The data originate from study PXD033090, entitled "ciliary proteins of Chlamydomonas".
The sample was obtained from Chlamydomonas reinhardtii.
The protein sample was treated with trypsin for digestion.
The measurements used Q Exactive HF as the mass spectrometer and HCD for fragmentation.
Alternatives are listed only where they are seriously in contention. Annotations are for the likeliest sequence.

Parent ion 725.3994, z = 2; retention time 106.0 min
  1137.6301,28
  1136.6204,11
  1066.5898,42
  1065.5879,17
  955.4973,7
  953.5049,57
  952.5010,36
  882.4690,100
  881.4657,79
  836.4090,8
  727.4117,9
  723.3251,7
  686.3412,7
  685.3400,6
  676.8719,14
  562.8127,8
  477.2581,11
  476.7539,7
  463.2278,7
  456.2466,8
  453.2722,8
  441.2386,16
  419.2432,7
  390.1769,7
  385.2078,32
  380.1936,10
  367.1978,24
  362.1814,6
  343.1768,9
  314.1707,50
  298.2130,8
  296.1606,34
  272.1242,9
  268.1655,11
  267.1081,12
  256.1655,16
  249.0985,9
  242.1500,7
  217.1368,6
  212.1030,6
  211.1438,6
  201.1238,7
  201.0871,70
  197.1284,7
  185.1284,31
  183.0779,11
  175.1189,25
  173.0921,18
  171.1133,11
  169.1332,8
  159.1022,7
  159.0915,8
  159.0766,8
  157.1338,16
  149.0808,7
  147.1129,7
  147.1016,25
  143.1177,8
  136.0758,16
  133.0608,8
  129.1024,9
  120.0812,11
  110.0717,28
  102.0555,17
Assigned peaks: 175.12 is y1 +R | 419.24 is y3 +IM | 685.34 is y5 +HE | 881.47 is y7 +PV | 441.24 is y7^2+ | 952.50 is y8 +A | 476.75 is y8^2+ | 1065.59 is y9 +L | 1136.62 is y10 +A | 201.09 is b2 +EA | 314.17 is b3 +L | 385.21 is b4 +A | 183.08 is b2-H2O | 296.16 is b3-H2O | 367.20 is b4-H2O | 102.06 is a1 | 173.09 is a2 | 157.13 is internal AL-CO | 169.13 is internal PV-CO | 185.13 is internal AL | 197.13 is internal PV | 249.10 is internal HE-H2O | 256.17 is internal ALA | 267.11 is internal HE | 268.17 is internal APV | 298.21 is internal LAL | 362.18 is internal HEI-H2O | 380.19 is internal HEI | 463.23 is internal PVHE | 110.07 is Imm-H
Proposed peptides:
- EALALAPVHEIMR, 0.99
Calculated mass: 1448.7810 Da
Error: +2.3 ppm
Matched intensity: 56%
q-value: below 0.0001
From protein: EF-hand domain-containing protein (CHLRE_16g652400v5, A0A2K3CSY2)
Residues whose order the peaks leave open: E1-A2, P7-V8, H9-E10, I11-M12